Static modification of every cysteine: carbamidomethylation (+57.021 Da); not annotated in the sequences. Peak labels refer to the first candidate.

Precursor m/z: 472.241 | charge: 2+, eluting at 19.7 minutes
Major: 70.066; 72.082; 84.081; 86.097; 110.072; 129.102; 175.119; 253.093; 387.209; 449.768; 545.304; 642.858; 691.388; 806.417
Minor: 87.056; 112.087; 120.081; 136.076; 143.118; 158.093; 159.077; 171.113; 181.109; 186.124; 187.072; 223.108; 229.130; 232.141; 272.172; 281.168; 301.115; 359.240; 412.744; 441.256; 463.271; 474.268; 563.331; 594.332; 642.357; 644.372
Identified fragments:
- 86.097: immonium L/I
- 110.072: immonium H
- 112.087: immonium R-NH3
- 120.081: immonium F
- 158.093: y1-NH3
- 175.119: y1
- 253.093: b2
- 563.331: y5
- 691.388: y6
- 806.417: y7
Best hit: HDQGAFLR - 0.99
Mods: none
Chemical formula: C41H62N14O12
Monoisotopic mass: 942.4672 Da
Explained intensity: 39%
Backbone bonds with an ion: 4 of 7
Protein match: DUF3291 domain-containing protein (FRAAL1903, Q0RPH8)
Protein positions: 89-96
Probably co-isolated: GENVAIEGR/2 at m/z 472.74, with b2 187.072, y2 232.141, b3 301.115, y4 474.268, y5 545.304, y6 644.372

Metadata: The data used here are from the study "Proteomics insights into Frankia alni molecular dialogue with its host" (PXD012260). Source species: Frankia alni ACN14a. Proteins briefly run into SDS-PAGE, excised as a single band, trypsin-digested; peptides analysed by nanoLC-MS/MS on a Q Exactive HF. Experimental condition: strain: ACN14a. Protease for the digest: trypsin.